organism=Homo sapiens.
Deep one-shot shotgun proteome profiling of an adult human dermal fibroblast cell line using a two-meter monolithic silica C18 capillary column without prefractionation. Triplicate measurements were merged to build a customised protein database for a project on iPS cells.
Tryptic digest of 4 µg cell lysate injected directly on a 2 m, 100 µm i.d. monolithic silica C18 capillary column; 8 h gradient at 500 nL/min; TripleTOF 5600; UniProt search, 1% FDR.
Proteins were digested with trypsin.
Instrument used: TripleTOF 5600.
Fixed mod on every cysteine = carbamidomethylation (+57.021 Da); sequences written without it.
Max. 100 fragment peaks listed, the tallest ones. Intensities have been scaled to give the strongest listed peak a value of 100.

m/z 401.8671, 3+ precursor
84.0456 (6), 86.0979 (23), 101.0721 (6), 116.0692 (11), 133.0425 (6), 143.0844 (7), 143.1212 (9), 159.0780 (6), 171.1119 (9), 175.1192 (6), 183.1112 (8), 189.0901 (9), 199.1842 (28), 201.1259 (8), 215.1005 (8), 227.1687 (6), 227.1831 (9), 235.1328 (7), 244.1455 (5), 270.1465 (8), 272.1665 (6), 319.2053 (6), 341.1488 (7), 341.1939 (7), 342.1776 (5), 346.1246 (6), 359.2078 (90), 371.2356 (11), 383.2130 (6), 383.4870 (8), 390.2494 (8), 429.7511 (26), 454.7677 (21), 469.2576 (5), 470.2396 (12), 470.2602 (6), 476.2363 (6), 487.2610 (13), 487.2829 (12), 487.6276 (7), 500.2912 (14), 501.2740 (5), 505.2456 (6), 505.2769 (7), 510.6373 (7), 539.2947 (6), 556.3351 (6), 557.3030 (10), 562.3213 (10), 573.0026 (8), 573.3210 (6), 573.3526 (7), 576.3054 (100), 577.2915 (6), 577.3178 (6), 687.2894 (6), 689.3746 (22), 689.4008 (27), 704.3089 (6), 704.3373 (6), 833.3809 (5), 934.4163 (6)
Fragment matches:
imm. E-H2O	84.0456
imm. Q	101.0721
imm. C(cam)	133.0425
a_2	143.1212
b_2	171.1119
y_1	175.1192
y_4-H2O^2	235.1328
y_2-H2O	244.1455
y_3-H2O	341.1939
y_3-NH3	342.1776
y_3	359.2078
b_4	371.2356
y_4-H2O	469.2576
y_4-NH3	470.2396
y_4	487.2610
b_6-H2O	539.2947
b_6	557.3030
y_6-NH3	687.2894
y_6	704.3089
y_8	934.4163
ID: VAVTEGCQPSR (99%)
PTMs: only the fixed ones
Mass error: +6.7 ppm
Measured neutral mass: 1202.579 Da